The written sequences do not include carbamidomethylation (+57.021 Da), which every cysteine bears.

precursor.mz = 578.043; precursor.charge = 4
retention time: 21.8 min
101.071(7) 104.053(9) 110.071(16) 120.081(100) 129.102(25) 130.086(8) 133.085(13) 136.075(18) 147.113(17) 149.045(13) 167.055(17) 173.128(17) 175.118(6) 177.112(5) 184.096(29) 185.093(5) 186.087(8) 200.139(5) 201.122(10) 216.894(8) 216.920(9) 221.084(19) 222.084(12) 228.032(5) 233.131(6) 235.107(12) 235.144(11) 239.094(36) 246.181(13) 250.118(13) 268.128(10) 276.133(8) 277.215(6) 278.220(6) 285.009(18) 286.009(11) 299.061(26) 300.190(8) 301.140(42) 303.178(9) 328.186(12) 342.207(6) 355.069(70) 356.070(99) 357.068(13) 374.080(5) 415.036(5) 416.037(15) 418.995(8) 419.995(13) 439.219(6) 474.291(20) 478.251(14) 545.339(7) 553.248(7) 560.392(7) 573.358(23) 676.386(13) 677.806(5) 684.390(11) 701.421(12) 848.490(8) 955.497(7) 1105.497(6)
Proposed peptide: YVHKDETMTPSTAFQVK[Succinyl]VK [90%]
Intensity explained: 31%
Cleavages seen: 7 of 18
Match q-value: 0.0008
Observed mass: 2308.143 Da
Order taken from the database: Y1-T9, P10-A13
Fragment annotation: immonium Q (101.071), immonium M (104.053), immonium H (110.071), immonium F (120.081), y1-H2O (129.102), y1-NH3 (130.086), immonium Y (136.075), y1 (147.113), a2 (235.144), y2 (246.181), y3 (474.291), b9^2+ (553.248), y4 (573.358), y5-NH3 (684.390), y5 (701.421), y6 (848.490), b9 (1105.497)

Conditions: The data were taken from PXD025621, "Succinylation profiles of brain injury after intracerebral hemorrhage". This sample is of Mus musculus origin. Digestion of the proteins employed trypsin. Mass spectrometer: Q Exactive HF. Fragmentation method: HCD.